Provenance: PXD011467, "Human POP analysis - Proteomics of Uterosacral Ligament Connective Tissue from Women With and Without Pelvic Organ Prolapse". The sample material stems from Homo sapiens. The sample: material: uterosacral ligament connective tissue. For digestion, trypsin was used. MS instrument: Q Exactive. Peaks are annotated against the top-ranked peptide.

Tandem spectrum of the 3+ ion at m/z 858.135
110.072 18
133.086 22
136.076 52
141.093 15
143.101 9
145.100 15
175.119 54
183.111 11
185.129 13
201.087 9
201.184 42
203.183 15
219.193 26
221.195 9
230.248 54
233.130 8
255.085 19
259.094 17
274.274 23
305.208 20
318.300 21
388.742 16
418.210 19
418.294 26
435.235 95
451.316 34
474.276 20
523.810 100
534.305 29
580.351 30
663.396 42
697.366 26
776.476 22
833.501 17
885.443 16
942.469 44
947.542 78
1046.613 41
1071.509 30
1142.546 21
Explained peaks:
175.119: y1
435.235: y3
534.305: y4
697.366: y5
885.443: y7
942.469: y8
1071.509: y9
1142.546: y10
663.396: b4
776.476: b5
833.501: b6
947.542: b7
1046.613: b8
418.210: y3-NH3
185.129: internal-AL
201.087: internal-AE
136.076: imm Y
Rank 1: (itraq8)-SLSALGNVISALAEGSTYVPYR
Assignment confidence: 99%
Modified residues: an iTRAQ 8-plex tag on the N-terminus | Calculated mass: 2571.3851 Da | Matched intensity: 52% | Protein match: Kinesin-1 heavy chain (KIF5B, P33176) | Position in protein: 257-278 | Measured neutral mass: 2571.383 Da